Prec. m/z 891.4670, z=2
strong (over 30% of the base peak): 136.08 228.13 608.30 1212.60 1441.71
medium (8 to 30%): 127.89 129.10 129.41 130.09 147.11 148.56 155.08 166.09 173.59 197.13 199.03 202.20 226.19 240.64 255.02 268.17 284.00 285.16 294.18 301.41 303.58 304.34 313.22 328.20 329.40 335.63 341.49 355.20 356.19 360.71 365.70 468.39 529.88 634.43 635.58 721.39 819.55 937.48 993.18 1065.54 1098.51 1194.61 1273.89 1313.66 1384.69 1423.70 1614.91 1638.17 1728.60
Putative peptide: GGLLGATFQCLLGEQFK (high, 99%)
Modified residues: none
Bonds covered: 11 of 16
Precursor neutral mass: 1780.919 Da
Residues the ladder does not order: G1-L3, C10-L11, G13-Q15
Annotation: {"y1-H2O": 129.10, "y1-NH3": 130.09, "y1": 147.11, "b3": 228.13, "y2": 294.18, "y5": 608.30, "y6": 721.39, "y8": 937.48, "y9": 1065.54, "y10": 1212.60, "y11": 1313.66, "y12": 1384.69, "y13-H2O": 1423.70, "y13": 1441.71}

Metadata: Proteolysis was carried out with trypsin. MS used: Q Exactive.